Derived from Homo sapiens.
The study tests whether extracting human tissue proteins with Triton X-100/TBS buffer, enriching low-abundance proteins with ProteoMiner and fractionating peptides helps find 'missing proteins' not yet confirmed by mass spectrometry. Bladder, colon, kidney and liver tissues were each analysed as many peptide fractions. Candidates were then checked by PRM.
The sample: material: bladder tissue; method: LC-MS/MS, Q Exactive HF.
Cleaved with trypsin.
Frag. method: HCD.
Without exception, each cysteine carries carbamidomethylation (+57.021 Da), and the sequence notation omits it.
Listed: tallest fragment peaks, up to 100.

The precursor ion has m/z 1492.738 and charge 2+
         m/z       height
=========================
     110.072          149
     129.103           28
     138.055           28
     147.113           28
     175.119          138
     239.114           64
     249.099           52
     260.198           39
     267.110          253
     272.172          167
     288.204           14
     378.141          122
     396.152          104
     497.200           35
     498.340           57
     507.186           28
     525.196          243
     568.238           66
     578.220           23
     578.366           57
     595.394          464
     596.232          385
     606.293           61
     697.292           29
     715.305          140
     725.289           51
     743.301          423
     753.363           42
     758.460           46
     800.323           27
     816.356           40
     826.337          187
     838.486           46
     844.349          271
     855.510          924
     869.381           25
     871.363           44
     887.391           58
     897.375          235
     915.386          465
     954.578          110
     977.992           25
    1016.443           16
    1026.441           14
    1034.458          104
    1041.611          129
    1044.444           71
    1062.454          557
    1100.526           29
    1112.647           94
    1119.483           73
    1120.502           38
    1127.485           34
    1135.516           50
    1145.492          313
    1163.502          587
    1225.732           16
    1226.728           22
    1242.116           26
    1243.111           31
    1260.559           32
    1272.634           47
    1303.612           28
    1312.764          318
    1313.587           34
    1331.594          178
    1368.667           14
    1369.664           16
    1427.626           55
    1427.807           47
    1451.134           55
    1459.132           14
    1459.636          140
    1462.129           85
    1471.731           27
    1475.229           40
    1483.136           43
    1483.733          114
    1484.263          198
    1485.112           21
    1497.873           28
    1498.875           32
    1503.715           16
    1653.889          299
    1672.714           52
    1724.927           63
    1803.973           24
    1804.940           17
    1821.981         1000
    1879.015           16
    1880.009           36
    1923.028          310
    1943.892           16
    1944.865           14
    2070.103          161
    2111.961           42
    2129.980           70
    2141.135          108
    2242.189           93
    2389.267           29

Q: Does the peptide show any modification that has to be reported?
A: No, there is none to report.

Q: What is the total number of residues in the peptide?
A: Peptide length = 27 residues.

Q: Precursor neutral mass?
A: The m/z less the proton mass (1.00728), all multiplied by 2, is 2983.461 Da.

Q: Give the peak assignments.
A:
175.119: y1
288.204: y2
498.340: y4
595.394: y5
758.460: y6
855.510: y7
954.578: y8
1041.611: y9
1112.647: y10
1225.732: y11
1312.764: y12
1653.889: y15
1724.927: y16
1821.981: y17
1923.028: y18
2070.103: y19
2141.135: y20
2242.189: y21
2389.267: y22
267.110: b2
396.152: b3
525.196: b4
596.232: b5
743.301: b6
844.349: b7
915.386: b8
1062.454: b9
1163.502: b10
1260.559: b11
1331.594: b12
1672.714: b15
2129.980: b20
578.366: y5-NH3
838.486: y7-NH3
1803.973: y17-H2O
1804.940: y17-NH3
249.099: b2-H2O
378.141: b3-H2O
507.186: b4-H2O
578.220: b5-H2O
725.289: b6-H2O
826.337: b7-H2O
897.375: b8-H2O
1044.444: b9-H2O
1145.492: b10-H2O
1313.587: b12-H2O
2111.961: b20-H2O
239.114: a2
497.200: a4
568.238: a5
715.305: a6
816.356: a7
887.391: a8
1034.458: a9
1483.733: prec-H2O++
110.072: immonium H
1226.728: y11 13C

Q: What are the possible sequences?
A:
1. HEEEAFTAFTPAPEDSLASVPYPPLLR, probability 99%

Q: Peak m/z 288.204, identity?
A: The identity of the m/z 288.204 peak is y2: the last 2 residues (LR), charge 1+.

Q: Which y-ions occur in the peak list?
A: y1, y2, y4, y5, y6, y7, y8, y9, y10, y11, y12, y15, y16, y17, y18, y19, y20, y21 and y22.

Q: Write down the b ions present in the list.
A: b2, b3, b4, b5, b6, b7, b8, b9, b10, b11, b12, b15 and b20.